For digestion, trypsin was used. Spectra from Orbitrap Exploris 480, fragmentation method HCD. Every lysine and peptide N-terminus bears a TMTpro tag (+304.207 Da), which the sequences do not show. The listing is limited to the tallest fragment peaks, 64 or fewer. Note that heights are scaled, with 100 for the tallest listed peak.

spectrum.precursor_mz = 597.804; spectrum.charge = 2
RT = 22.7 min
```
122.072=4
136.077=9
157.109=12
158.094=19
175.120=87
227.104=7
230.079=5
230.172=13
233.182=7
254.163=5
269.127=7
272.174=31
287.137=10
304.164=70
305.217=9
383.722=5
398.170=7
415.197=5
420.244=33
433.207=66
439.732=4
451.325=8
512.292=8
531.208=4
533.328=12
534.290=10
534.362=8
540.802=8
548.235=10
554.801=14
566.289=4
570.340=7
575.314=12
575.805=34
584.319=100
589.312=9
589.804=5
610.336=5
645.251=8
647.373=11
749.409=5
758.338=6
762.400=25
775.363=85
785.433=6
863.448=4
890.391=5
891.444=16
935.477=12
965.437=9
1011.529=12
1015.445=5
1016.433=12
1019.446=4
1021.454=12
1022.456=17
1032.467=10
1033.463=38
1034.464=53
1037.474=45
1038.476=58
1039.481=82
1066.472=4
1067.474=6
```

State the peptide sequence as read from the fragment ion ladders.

The uncharged mass of the precursor at m/z 597.804 (2+) is 1193.593 Da.

y ions in order from the C-terminus, measured from water plus a proton (19.018):
y1 175.120: +156.102 = R
y2 304.164: +129.044 = E
y3 433.207: +129.043 = E
y4 548.235: +115.028 = D
y6 775.363: +227.128 = possibly A + R, or L/I + N, or Q + V (order not shown)
Going from the last y ion to the whole peptide (MH+): 419.24 = D with the terminal +304.21

With a proton (1.007) as the starting point, the b ladder from the N-terminus reads:
b1 420.244: +419.237 = D with the terminal +304.21
b2 533.328: +113.084 = L/I
b3 647.373: +114.045 = N
b4 762.400: +115.027 = D
b5 891.444: +129.044 = E
The gap from the last b ion to the whole peptide (MH+, less water) is 285.15, which corresponds to possibly E + R, or V + W (order not shown)

Peptide: DLNDEER | calculated mass: 1193.585 Da. The steps do not tell L from I, so the letters chosen there are not shown by the ladders.

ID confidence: confident
Peak assignments:
mz,ion
175.120,y1
775.363,y6
304.164,y2
433.207,y3
420.244,b1
762.400,b4
158.094,y1-NH3
891.444,b5
533.328,b2
157.109,y1-H2O
647.373,b3
548.235,y4
287.137,y2-NH3
305.217,whole tag
645.251,y5-NH3
758.338,y6-NH3
415.197,y3-H2O
531.208,y4-NH3
863.448,a5